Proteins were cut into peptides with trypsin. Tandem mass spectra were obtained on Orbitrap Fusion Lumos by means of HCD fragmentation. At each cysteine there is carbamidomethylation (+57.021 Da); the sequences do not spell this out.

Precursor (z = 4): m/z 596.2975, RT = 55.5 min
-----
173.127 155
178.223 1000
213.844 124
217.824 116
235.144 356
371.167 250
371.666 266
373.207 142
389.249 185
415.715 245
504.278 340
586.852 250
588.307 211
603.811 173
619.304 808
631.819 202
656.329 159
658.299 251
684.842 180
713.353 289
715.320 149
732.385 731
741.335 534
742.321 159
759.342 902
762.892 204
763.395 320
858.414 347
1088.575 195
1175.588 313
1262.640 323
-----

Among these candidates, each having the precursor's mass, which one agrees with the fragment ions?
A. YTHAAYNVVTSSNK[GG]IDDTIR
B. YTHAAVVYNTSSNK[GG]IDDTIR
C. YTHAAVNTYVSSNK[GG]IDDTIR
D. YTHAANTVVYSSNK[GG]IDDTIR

Answer: D, YTHAANTVVYSSNK[GG]IDDTIR.

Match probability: 99%
Peaks accounted for: 371.167 -> b_7-H2O++, 371.666 -> b_7-NH3++, 389.249 -> y_3, 504.278 -> y_4, 588.307 -> y_9++, 619.304 -> y_5, 631.819 -> y_10++, 658.299 -> b_6, 713.353 -> y_11++, 732.385 -> y_6, 741.335 -> b_7-H2O, 742.321 -> b_7-NH3, 759.342 -> b_7, 762.892 -> y_12++, 763.395 -> y_12++ 13C, 858.414 -> b_8, 1088.575 -> y_8, 1175.588 -> y_9, 1262.640 -> y_10